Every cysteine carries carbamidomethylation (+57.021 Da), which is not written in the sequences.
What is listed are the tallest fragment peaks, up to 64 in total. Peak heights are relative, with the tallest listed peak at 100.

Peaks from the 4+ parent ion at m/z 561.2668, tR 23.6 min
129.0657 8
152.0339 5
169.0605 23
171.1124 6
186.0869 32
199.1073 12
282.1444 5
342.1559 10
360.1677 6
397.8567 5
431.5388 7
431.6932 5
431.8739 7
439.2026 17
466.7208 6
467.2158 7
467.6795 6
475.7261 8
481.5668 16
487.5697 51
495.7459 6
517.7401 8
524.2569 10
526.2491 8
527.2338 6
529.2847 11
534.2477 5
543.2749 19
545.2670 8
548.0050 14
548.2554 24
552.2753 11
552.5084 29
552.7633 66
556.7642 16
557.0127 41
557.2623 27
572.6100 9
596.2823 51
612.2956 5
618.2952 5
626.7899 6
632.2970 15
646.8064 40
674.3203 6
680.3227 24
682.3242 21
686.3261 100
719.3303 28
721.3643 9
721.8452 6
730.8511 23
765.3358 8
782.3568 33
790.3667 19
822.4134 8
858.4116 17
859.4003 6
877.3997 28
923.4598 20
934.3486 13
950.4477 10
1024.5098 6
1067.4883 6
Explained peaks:
b_2-NH3: 169.06
int(GL): 171.11
b_2: 186.09
int(GFH): 342.16
y_7++: 360.17
y_13+++: 397.86
y_14+++: 431.54
b_9-NH3++: 431.69
y_14+++ 13C: 431.87
y_9++: 439.20
b_10-H2O++: 466.72
b_10-NH3++: 467.22
b_10++: 475.73
y_16+++: 487.57
y_10++: 495.75
b_11-NH3++: 517.74
y_11++: 524.26
b_11++: 526.25
b_5: 527.23
y_5: 545.27
y_12++: 552.76
parent-H2O++++: 556.76
parent-NH3++++: 557.01
parent-NH3++++ 13C: 557.26
y_19+++: 572.61
y_13++: 596.28
y_20+++: 618.30
b_14++: 626.79
y_6: 632.30
y_14++: 646.81
b_15-H2O++: 674.32
y_15++: 682.32
y_22+++: 686.33
y_7: 719.33
y_16-H2O++: 721.85
y_16++: 730.85
b_8-NH3: 765.34
b_8: 782.36
y_8: 790.37
y_19++: 858.41
y_9: 877.40
b_10: 950.45
Hits:
1. GQGFHPSAPATSGGLSASSSSSHK, near certain, 99%
Mods: none | Theoretical neutral mass: 2241.0410 Da | Neutral mass: 2241.038 Da

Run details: Conditions of this sample: run type: standard. The peptide ions were fragmented by HCD. Sample: chemically synthesised peptides.